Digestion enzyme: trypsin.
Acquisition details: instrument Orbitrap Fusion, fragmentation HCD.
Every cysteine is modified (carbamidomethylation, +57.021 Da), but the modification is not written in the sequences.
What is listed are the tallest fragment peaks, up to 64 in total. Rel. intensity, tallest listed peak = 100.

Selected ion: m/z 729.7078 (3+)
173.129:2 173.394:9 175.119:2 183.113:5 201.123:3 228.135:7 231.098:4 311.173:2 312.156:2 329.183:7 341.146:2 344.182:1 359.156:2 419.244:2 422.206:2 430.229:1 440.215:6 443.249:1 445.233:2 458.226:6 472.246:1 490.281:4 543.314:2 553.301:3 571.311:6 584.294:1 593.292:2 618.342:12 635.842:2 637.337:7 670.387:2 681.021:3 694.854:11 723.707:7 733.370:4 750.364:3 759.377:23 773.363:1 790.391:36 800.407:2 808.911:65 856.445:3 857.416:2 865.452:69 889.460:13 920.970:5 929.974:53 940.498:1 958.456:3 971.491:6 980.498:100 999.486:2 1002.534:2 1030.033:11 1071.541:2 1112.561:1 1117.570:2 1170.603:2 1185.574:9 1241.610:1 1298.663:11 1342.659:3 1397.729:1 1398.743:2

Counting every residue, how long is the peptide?
Its length is 20 residues.

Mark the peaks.
VT-CO internal at 173.13 | y1 at 175.12 | VT-H2O internal at 183.11 | VT internal at 201.12 | b3 at 228.14 | TE internal at 231.10 | b4-H2O at 311.17 | b4 at 329.18 | TEI internal at 344.18 | y3 at 419.24 | a5 at 430.23 | b5-H2O at 440.22 | VTEI internal at 443.25 | y8(2+) at 445.23 | b5 at 458.23 | y4 at 490.28 | a6 at 543.31 | b6-H2O at 553.30 | b6 at 571.31 | b11-H2O(2+) at 584.29 | b11(2+) at 593.29 | y5 at 618.34 | y11(2+) at 637.34 | b7 at 670.39 | y12(2+) at 694.85 | precursor-H2O(3+) at 723.71 | y6 at 733.37 | y13-H2O(2+) at 750.36 | y13(2+) at 759.38 | y7-NH3 at 773.36 | y7 at 790.39 | y14(2+) at 808.91 | y15-H2O(2+) at 856.45 | y15(2+) at 865.45 | y8 at 889.46 | y16-H2O(2+) at 920.97 | y16(2+) at 929.97 | y17-H2O(2+) at 971.49 | y17(2+) at 980.50 | y9 at 1002.53 | y18(2+) at 1030.03 | y10 at 1117.57 | b11 at 1185.57 | b12 at 1298.66 | b13 at 1397.73 | b13 isotope at 1398.74

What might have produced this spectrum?
GAVTEIVEDRDLVGDQAMIR (confidence 0.99)

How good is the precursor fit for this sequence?
The m/z calculates to 729.7073, so the error is +0.7 ppm.

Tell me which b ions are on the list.
b3, b4, b5, b6, b7, b11, b12 and b13.

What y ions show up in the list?
y1, y3, y4, y5, y6, y7, y8, y9, y10, y11, y12, y13, y14, y15, y16, y17 and y18.

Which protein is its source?
Bifunctional protein GlmU (glmU2, A0A0D8FUV3), residues 162 to 181.